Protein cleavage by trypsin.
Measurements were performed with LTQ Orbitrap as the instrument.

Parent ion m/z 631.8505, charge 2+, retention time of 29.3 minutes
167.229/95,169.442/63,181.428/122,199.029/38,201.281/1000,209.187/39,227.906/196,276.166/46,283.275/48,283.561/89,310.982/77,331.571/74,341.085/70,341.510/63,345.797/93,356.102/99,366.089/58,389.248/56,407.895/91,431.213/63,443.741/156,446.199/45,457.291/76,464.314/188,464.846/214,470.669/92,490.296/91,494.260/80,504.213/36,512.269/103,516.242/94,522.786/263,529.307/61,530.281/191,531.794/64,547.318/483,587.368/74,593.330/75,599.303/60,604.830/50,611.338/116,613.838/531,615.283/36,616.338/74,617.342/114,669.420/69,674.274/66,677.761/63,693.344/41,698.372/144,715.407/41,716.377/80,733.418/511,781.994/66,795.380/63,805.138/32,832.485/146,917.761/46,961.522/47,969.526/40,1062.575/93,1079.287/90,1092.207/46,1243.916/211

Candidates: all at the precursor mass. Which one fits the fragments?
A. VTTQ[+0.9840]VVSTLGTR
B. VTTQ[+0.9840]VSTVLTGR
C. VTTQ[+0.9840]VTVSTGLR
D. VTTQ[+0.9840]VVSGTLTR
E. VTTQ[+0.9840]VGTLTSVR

D, sequence VTTQ[+0.9840]VVSGTLTR. Ion matches (b and y): 10 for A, 7 for B, 7 for C, 12 for D and 7 for E.

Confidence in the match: 99%
Matched peaks:
y2	276.166
y3	389.248
b4	431.213
y4	490.296
b5-H2O	512.269
y10-H2O(2+)	522.786
y5-H2O	529.307
b5	530.281
y10(2+)	531.794
y5	547.318
b6-H2O	611.338
y6-H2O	616.338
b7-H2O	698.372
y7-H2O	715.407
b7	716.377
y7	733.418
y8	832.485
y9	961.522
b10-H2O	969.526
y10	1062.575